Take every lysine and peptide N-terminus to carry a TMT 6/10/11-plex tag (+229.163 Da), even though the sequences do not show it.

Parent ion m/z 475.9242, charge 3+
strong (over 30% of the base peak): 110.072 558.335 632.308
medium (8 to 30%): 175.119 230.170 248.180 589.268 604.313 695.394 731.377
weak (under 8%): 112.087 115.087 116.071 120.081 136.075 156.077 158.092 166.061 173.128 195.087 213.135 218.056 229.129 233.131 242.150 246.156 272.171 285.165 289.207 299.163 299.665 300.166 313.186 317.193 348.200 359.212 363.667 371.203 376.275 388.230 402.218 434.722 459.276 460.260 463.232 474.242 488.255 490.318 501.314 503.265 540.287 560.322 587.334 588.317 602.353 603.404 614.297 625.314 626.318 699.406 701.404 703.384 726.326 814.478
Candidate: GDTEVHGLAAAR (99%)
Modified residues: only the fixed ones
Chemical formula: C57[13C]4H101N18[15N]O20
Calculated monoisotopic mass: 1424.7575 Da
Precursor mass error: -4.7 ppm
Share of listed intensity explained: 69%
From protein: Nitric oxide synthase 1 (NOS1, A0A3Q2HV61)
Location: 862-873
Precursor neutral mass: 1424.751 Da
Order not fixed by the main ion series: G1-D2
Marked peaks:
imm. H	110.072
imm. R-NH3	112.087
y1-NH3	158.092
y1	175.119
internal HG	195.087
y2-NH3	229.129
intact tag	230.170
internal GLA	242.150
y2	246.156
y3-NH3	300.166
internal GLAA	313.186
y3	317.193
y7++	348.200
y4-NH3	371.203
y4	388.230
b2	402.218
b6++	434.722
b7++	463.232
y5	501.314
b3	503.265
y6	558.335
a4	604.313
b4-H2O	614.297
b4	632.308
y7	695.394
a5	703.384
b5	731.377

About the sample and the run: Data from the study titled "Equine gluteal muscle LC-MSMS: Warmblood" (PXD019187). Sample from Equus caballus. Experimental condition: strain: Warmblood; material: gluteus medius muscle; mixed groups: myofibrillar myopathy and control horses in one TMT10 set; extract: RIPA buffer protein extract, tryptic peptides. The protein sample was treated with trypsin for digestion. Which instrument? Q Exactive HF.